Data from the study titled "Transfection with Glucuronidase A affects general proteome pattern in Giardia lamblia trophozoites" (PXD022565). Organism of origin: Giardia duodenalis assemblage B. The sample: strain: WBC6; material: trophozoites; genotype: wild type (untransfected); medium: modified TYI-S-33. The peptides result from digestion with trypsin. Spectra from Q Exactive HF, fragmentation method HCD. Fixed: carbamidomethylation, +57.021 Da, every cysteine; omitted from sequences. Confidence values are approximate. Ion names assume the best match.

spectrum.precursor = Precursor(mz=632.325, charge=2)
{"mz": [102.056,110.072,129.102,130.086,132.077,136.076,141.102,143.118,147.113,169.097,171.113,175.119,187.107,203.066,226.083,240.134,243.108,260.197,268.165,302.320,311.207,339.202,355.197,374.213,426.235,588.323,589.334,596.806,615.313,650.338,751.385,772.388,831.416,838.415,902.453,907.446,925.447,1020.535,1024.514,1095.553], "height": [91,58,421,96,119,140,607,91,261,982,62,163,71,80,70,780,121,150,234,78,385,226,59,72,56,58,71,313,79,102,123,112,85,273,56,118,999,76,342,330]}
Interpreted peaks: 147.113 -> y1, 260.197 -> y2, 650.338 -> y6, 751.385 -> y7, 838.415 -> y8, 925.447 -> y9, 1024.514 -> y10, 1095.553 -> y11, 596.806 -> y12(2+), 169.097 -> b2, 240.134 -> b3, 339.202 -> b4, 426.235 -> b5, 129.102 -> y1-18, 130.086 -> y1-17, 141.102 -> a2, 311.207 -> a4, 143.118 -> int AV-28, 171.113 -> int AV, 187.107 -> int VS, 268.165 -> int PAV, 355.197 -> int PAVS, 102.056 -> immonium E
Proposed peptide: APAVSSTSSSELK [high, 99%]
Modified residues: none; Molecular formula: C52H90N14O22; Explained intensity: 82%; Bond coverage: 9 of 12; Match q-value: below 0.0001; Order not shown by the fragments: S8-E11